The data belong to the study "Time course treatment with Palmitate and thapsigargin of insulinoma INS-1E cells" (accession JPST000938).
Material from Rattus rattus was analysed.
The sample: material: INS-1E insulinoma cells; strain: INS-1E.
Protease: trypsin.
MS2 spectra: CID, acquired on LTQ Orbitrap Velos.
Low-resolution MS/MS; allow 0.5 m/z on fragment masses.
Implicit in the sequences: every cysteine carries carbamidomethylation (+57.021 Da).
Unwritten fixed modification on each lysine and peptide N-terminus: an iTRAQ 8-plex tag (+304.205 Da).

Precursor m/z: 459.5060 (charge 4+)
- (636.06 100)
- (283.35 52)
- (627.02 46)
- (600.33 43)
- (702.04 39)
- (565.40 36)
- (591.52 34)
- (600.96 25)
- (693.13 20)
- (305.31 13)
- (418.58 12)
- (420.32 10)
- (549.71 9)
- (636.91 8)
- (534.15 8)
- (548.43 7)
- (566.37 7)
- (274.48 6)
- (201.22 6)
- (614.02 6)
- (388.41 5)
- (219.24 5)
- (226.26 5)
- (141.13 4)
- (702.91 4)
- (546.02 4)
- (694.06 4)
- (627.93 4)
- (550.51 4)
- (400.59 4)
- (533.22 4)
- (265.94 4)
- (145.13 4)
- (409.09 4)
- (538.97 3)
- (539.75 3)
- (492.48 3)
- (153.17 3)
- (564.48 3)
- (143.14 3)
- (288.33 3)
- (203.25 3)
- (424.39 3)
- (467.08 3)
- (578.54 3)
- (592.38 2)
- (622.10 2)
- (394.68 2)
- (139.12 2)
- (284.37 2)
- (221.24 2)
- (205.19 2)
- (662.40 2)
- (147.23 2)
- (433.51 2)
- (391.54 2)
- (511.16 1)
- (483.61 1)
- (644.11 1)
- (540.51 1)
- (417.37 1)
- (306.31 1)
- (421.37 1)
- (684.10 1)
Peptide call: DLEAHIDTANK
Confidence: 0.99
Also possible: none found
Elemental formula: C65[13C]14H131N21[15N]2O26
Theoretical neutral mass: 1834.0046 Da
Matched intensity: 60%
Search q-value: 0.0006
From protein: Myosin-9 (Myh9, Q62812)
Residues: 1622-1632
Neutral mass: 1833.995 Da
Order not fixed by the main ion series: E3-I6
Marked peaks:
- 283.35: y2^2+
- 420.32: b1
- 421.37: b1 13C
- 492.48: b6^2+
- 533.22: b2
- 549.71: b7^2+
- 565.40: y2
- 566.37: y2 13C
- 591.52: b8-H2O^2+
- 600.33: b8^2+
- 627.02: b9-H2O^2+
- 636.06: b9^2+
- 693.13: b10^2+